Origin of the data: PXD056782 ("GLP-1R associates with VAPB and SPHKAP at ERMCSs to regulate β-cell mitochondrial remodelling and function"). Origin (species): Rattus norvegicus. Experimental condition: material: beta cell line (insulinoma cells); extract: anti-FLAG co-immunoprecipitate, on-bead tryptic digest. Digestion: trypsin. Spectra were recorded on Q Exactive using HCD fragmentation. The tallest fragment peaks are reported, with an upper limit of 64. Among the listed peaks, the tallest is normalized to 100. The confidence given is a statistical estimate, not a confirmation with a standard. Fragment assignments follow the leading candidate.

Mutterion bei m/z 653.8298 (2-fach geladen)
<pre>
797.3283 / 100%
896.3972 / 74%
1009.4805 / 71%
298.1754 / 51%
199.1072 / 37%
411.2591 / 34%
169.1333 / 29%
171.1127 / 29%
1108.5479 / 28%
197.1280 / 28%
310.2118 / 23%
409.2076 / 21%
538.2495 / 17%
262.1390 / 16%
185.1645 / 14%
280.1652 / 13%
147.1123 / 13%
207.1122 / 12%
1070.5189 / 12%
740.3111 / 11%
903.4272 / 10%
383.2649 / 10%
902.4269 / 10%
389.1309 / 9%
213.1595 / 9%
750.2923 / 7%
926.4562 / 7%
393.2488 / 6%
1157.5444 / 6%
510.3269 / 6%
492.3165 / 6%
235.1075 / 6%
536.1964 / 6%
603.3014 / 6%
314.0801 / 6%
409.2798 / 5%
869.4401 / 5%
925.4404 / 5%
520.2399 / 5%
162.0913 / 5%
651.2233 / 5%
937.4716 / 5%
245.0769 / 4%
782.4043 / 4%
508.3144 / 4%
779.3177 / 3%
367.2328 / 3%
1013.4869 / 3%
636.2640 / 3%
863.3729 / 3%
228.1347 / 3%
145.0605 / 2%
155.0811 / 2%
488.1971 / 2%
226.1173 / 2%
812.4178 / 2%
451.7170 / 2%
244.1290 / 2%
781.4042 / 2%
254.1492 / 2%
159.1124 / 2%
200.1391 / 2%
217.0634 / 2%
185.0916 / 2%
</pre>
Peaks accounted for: y7 = 797.33 | y8 = 896.40 | y9 = 1009.48 | b3 = 298.18 | b2 = 199.11 | b4 = 411.26 | internal-PV-CO = 169.13 | a2 = 171.11 | y10 = 1108.55 | internal-PV = 197.13 | internal-PVL = 310.21 | y3 = 409.21 | y4 = 538.25 | y2 = 262.14 | internal-VL-CO = 185.16 | b3-H2O = 280.17 | y1 = 147.11 | y6 = 740.31 | a4 = 383.26 | internal-GSDE = 389.13 | internal-VL = 213.16 | b4-H2O = 393.25 | b5 = 510.33 | b5-H2O = 492.32 | y11++ = 603.30 | internal-PVLV = 409.28 | y4-H2O = 520.24 | internal-DE = 245.08 | y7-H2O = 779.32 | internal-GS = 145.06 | y2-H2O = 244.13
Putative peptide: TPVLVGSDEFDK
Probability: 0.99
PTMs: none; Chemical formula: C58H91N13O21; Precursor mass error: -0.2 ppm; Organism: Rattus norvegicus; Precursor neutral mass: 1305.645 Da